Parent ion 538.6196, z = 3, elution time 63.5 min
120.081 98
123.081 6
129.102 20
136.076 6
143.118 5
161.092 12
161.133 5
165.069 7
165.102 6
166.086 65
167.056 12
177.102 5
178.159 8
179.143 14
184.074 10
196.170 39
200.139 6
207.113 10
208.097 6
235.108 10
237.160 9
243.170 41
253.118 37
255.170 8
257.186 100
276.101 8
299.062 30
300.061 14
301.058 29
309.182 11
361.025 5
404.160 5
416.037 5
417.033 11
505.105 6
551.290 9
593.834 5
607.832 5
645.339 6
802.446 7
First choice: M[Oxidation]QQKLVDKNIFSF (confidence 99%)
Modified residues: oxidation on M1
Chemical formula: C73H116N18O21S
Mass error: +5.4 ppm
Explained intensity: 34%
Cleavages seen: 7 of 12
Neutral mass: 1612.837 Da
Assignments:
120.081	immonium F
166.086	y1
235.108	y2-18
253.118	y2
276.101	b2
404.160	b3
551.290	b9(2+)
607.832	b10(2+)
645.339	b5

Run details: Biological source: Mus musculus. Sample conditions: material: brain; strain: C57BL/KS; genotype: Lepr db/+; health: lean control; time: age 15 weeks. Enzyme field: none; sample not digested. Fragmentation used: HCD.